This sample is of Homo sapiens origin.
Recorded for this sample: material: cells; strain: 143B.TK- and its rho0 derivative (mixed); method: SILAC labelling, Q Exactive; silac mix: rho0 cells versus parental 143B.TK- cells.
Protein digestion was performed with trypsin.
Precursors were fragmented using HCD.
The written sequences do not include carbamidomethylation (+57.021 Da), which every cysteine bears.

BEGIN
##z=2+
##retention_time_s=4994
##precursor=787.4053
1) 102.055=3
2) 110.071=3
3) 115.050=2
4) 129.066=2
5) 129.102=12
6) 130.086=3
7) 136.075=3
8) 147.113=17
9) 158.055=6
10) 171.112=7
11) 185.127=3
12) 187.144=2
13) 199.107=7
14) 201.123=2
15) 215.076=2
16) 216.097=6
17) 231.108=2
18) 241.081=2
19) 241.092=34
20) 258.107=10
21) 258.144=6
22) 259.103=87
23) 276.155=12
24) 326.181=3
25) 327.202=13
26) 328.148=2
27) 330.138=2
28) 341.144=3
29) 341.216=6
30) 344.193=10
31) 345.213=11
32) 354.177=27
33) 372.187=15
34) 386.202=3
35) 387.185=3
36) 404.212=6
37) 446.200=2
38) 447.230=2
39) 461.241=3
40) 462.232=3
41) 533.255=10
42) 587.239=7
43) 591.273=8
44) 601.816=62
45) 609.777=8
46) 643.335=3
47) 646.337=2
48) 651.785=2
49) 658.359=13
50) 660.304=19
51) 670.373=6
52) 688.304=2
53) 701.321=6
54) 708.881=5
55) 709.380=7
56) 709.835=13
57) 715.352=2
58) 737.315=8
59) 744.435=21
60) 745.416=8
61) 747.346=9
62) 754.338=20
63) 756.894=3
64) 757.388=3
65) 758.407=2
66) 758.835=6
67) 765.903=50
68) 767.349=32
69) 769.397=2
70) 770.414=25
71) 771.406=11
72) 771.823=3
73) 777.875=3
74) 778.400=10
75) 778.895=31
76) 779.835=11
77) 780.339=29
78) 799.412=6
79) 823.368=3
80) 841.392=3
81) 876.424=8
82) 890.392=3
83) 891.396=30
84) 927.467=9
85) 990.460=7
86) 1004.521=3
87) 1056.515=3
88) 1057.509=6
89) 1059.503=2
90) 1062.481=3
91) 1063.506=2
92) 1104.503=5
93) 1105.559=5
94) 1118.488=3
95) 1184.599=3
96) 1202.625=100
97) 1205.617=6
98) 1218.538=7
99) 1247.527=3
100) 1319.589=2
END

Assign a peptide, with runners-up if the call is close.
1) (carb)-NTLPTKETIEQEK (0.99)

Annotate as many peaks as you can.
102.055 = imm(E); 129.102 = y1-H2O; 130.086 = y1-NH3; 147.113 = y1; 158.055 = b1; 171.112 = int PT-CO; 199.107 = int PT; 231.108 = a2; 241.092 = b2-H2O; 258.107 = int EQ; 258.144 = y2-H2O; 259.103 = b2; 276.155 = y2; 327.202 = int PTK; 344.193 = a3; 354.177 = b3-H2O; 372.187 = b3; 386.202 = y3-H2O; 387.185 = y3-NH3; 404.212 = y3; 533.255 = y4; 601.816 = y10++; 646.337 = y5; 658.359 = y11++; 670.373 = int PTKETI; 708.881 = y12++; 709.380 = y12++ isotope; 778.400 = parent-H2O++; 778.895 = parent-NH3++; 876.424 = y7; 1004.521 = y8; 1202.625 = y10

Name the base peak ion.
At m/z 1202.625 the ion is y10, which denotes the last 10 residues (PTKETIEQEK), charge 1+.